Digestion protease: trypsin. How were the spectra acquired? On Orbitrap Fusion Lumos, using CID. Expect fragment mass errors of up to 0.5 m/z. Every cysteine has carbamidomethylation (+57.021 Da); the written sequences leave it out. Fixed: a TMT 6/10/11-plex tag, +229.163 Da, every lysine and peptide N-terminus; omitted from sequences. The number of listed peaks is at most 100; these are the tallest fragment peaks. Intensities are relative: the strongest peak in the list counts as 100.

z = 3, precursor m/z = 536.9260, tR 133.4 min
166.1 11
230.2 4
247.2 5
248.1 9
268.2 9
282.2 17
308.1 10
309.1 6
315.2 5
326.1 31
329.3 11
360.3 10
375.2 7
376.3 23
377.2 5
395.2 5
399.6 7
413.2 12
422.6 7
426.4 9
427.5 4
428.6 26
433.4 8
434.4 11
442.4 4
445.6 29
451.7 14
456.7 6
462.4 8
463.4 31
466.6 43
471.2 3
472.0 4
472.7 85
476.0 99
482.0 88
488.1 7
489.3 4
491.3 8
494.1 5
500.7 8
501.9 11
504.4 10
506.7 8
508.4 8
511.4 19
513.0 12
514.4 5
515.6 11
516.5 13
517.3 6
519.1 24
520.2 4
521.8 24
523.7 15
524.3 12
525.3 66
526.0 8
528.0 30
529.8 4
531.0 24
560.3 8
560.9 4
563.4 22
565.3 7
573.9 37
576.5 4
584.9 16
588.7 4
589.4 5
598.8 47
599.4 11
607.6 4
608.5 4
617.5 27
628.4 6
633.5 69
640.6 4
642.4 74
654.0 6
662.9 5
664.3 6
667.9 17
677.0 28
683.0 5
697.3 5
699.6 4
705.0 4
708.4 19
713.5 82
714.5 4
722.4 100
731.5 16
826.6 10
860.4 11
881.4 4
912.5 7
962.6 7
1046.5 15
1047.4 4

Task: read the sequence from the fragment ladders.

The 3+ precursor at m/z 536.9260 corresponds to a neutral mass of 1607.756 Da.

Beginning at water plus a proton (19.018), read the y ions from the C-terminus:
y1 166.1: +147.1 = F
y2 326.1: +160.0 = C(+57.02)
y3 413.2: +87.1 = S
y4 560.3: +147.1 = F
y5 697.3: +137.0 = H
y6 860.4: +163.1 = Y
y7 1046.5: +186.1 = W
Spacing between the final y ion and MH+: 562.3 = maybe F + W, or M(+15.99) + W, after taking off the terminal +229.16; order not shown

b series (read from the N-terminus; start 1.007, a proton):
b1 329.3: +328.3 = V with the terminal +229.16
b2 426.4: +97.1 = P
b3 563.4: +137.0 = H
b5 912.5: +349.1 = maybe W + Y; order not shown

The peptide VPHWYHFSCF is the match, with a theoretical mass of 1607.755 Da.

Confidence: 99%
Annotation:
b9 2+: 722.4
b9 3+: 482.0
b9-H2O 2+: 713.5
b8 2+: 642.4
b8-H2O 2+: 633.5
b6 2+: 525.3
b7 2+: 598.8
y2: 326.1
prec-H2O 3+: 531.0
b3: 563.4
b3 2+: 282.2
b4-H2O: 731.5
y7 2+: 523.7
y7: 1046.5
b6-H2O 2+: 516.5
y3: 413.2
b1: 329.3
y1: 166.1
y6: 860.4
y2-H2O: 308.1
b2: 426.4
y4: 560.3
b5: 912.5
b5 2+: 456.7
y5: 697.3
y7 isotope: 1047.4